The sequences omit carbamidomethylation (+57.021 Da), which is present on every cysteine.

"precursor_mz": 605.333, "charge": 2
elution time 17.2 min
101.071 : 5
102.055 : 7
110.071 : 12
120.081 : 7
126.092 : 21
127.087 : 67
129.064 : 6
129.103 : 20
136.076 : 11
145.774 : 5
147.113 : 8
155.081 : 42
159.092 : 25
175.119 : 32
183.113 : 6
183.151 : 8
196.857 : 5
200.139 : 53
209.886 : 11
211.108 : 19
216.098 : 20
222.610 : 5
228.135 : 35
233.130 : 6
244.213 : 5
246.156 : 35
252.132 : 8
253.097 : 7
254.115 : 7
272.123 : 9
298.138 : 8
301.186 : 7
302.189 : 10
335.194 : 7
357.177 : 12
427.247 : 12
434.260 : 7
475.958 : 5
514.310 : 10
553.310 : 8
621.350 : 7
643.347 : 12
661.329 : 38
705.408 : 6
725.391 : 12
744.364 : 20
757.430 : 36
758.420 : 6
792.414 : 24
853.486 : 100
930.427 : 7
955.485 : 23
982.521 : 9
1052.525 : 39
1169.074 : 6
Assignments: 147.113 y1 +K, 301.186 y3 +PG, 514.310 y5 +GR, 643.347 y6 +E, 853.486 y8 +PI, 427.247 y8(2+), 982.521 y9 +E, 228.135 b2 +NL, 357.177 b3 +E, 129.103 y1-18, 211.108 b2-17, 200.139 a2, 553.310 internal PIEGR, 102.055 imm. E
Top hit: NLEPIEGRPGK 0.99
Mods: none | Calculated mass: 1208.6513 Da | Explained intensity: 33% | From protein: pyruvate carboxylase (PYC2, B7GA98) | Residues: 1057-1067 | Organism: Phaeodactylum tricornutum

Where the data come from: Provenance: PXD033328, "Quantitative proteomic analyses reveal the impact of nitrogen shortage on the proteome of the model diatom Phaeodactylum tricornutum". The sample is from Phaeodactylum tricornutum. Conditions of this sample: strain: Pt1 CCMP2561; material: cells; time: 7 days. Peptides were produced with trypsin as the protease. Note that the data were acquired on Q Exactive HF with HCD fragmentation.